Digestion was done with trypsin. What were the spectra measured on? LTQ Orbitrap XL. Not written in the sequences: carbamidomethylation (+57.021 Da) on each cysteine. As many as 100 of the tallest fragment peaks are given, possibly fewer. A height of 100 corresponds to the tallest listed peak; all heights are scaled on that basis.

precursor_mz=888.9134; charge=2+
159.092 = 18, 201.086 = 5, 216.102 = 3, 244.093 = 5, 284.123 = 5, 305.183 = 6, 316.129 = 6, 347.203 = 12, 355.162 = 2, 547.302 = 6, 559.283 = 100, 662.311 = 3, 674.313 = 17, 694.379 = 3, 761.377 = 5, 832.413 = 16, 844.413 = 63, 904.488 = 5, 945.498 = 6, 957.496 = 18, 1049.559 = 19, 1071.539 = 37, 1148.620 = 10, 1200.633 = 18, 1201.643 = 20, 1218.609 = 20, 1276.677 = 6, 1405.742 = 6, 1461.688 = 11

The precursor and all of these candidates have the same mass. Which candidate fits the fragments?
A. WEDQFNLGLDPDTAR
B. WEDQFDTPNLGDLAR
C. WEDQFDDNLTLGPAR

Answer A: WEDQFNLGLDPDTAR. Matching the b and y ions to the spectrum gives 9 for A, 4 for B and 4 for C.

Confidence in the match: near certain
What each peak is: 159.092: immonium W; 244.093: internal DQ; 316.129: b2; 347.203: y3; 559.283: y5; 674.313: y6; 844.413: y8; 957.496: y9; 1071.539: y10; 1218.609: y11; 1461.688: y13